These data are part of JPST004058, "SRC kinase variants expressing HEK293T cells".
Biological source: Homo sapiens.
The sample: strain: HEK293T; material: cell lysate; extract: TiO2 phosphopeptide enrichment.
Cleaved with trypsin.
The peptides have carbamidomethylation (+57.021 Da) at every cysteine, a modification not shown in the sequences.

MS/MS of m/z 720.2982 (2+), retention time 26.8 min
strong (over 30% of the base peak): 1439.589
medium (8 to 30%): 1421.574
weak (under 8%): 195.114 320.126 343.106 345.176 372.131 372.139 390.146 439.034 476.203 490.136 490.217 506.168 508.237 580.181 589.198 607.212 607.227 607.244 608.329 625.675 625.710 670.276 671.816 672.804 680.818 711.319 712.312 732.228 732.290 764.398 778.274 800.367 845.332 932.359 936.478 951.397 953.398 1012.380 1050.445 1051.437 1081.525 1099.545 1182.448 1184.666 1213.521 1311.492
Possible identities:
- KESYSIY[Phospho]VY[Phospho]K (prob. 90%)
Chemical formula: C61H92N12O24P2; Monoisotopic mass: 1438.5823 Da; Precursor error: -0.3 ppm; Bond coverage: 8 of 9; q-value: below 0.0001; Neutral mass: 1438.582 Da; Order not fixed by the main ion series: Y9-K10
Fragment matches:
b3: 345.18
y2-H2O: 372.13
y2: 390.15
b7 2+: 476.20
b4: 508.24
y4: 732.23
y5: 845.33
y6: 932.36
b7: 951.40
b8: 1050.45
y8: 1182.45
y9: 1311.49
p: 1439.59